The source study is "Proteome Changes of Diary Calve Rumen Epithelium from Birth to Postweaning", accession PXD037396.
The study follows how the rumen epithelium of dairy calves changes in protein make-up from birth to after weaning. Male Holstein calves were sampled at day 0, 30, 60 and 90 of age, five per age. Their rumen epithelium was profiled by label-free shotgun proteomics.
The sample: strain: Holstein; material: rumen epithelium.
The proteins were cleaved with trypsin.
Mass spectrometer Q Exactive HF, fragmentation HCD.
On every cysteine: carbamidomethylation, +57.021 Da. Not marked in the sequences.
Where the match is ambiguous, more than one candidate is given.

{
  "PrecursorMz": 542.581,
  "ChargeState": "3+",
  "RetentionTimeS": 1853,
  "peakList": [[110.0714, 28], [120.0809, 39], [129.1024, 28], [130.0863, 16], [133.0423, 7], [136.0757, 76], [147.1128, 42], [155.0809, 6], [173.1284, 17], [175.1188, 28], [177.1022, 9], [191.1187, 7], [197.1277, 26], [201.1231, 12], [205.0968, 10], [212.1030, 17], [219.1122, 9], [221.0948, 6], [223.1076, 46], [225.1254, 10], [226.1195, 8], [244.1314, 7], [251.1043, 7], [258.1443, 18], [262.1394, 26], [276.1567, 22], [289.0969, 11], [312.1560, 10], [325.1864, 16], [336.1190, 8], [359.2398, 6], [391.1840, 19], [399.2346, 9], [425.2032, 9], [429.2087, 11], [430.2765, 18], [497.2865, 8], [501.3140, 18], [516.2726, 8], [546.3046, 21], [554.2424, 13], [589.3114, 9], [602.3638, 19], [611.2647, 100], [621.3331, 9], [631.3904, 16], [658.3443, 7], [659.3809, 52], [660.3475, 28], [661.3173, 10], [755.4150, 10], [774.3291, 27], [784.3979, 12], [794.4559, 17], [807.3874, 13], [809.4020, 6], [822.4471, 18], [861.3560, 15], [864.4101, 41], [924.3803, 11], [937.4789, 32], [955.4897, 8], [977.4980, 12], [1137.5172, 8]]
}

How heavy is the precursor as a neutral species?
By the relation M = (m/z − 1.00728) × 3, M is 1624.721 Da.

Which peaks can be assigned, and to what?
immonium H (110.0714), immonium F (120.0809), immonium C(cam) (133.0423), a2 (173.1284), y1 (175.1188), b2 (201.1231), y4 (516.2726), y7 (807.3874), y8 (864.4101), y9 (977.4980), y10 (1137.5172)

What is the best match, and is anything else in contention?
- LSCQCLGFGSGHFR	0.99

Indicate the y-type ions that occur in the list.
y1, y4, y7, y8, y9 and y10.

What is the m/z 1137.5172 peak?
m/z 1137.5172, ion y10, the last 10 residues (CLGFGSGHFR), charge 1+.